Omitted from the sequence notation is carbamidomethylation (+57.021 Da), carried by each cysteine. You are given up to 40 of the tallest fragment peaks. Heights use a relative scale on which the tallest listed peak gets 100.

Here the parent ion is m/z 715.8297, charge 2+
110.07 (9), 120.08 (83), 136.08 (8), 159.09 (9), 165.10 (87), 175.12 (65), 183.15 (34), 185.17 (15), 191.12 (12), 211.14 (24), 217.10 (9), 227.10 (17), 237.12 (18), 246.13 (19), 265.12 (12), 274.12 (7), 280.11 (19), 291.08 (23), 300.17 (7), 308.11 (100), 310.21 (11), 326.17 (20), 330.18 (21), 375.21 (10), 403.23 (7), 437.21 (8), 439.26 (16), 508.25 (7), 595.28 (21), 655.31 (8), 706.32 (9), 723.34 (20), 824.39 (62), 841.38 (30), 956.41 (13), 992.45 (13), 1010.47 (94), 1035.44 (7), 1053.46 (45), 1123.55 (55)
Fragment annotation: y1+ +R 175.12 | y3+ +FD 437.21 | y4+ +A 508.25 | y5+ +S 595.28 | y6+ +Q 723.34 | y7+ +T 824.39 | y8+ +W 1010.47 | y9+ +I 1123.55 | b2+ +FC 308.11 | y6-NH3+ 706.32 | y8-H2O+ 992.45 | a2+ 280.11 | int. CI-CO 246.13 | int. CI 274.12 | int. IW 300.17 | immonium F 120.08 | immonium W 159.09
Peptide call: FCIWTQSAFDR
Confidence: high, 99%
Runners-up: none found
Precursor mass error: -0.0 ppm
Backbone bonds with an ion: 8 of 10
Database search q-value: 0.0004
Source protein: LOW QUALITY PROTEIN: 60S ribosomal protein L4 (LOC118281114, A0A9R0F2P5)
Position in protein: 247-257
Stretches of unproven order: F1-C2, F9-D10

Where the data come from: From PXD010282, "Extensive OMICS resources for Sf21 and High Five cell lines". Species in the dataset: Spodoptera frugiperda and Trichoplusia ni. The sample: strain: Sf21; material: cells; extract: tryptic peptides, high pH reversed-phase prefractionated; method: MaxQuant Andromeda peak list, HCD FTMS. Protease used: trypsin. Processing: isotope clusters collapsed and converted to charge 1; other peaks left as measured.